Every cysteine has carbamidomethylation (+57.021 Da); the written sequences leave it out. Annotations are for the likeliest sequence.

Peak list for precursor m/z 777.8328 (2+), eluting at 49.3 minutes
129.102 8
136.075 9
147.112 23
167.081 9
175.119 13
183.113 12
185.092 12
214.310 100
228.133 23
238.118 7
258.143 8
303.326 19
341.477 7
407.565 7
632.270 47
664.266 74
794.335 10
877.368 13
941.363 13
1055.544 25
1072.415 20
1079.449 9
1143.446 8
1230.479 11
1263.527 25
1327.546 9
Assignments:
- 147.112: y1
- 794.335: y6
- 941.363: y7
- 1072.415: y8
- 1143.446: y9
- 1230.479: y10
- 1327.546: y11
- 664.266: y11²⁺
- 228.133: b2
- 129.102: y1-H2O
- 258.143: y2-NH3
- 877.368: y7-CH4SO
- 1079.449: y9-CH4SO
- 1263.527: y11-CH4SO
- 632.270: y11-CH4SO²⁺
Leading candidate: LNPSAMM(+15.99)DEM(+15.99)QQK (95%)
Error: -0.9 ppm
Backbone bonds with an ion: 7 of 12
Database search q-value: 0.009

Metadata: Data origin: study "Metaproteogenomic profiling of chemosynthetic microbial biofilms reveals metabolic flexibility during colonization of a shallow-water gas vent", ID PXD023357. Experimental condition: organism: microbial mat metagenome (Epsilon- and Gammaproteobacteria); material: filamentous microbial biofilm; setting: shallow-water marine gas vent, about 3 m depth; extract: total protein, Laemmli buffer and urea, in-gel trypsin digest; method: label-free nanoLC-MS/MS, C18, Q Exactive HF, data-dependent acquisition. Protein digestion was performed with trypsin.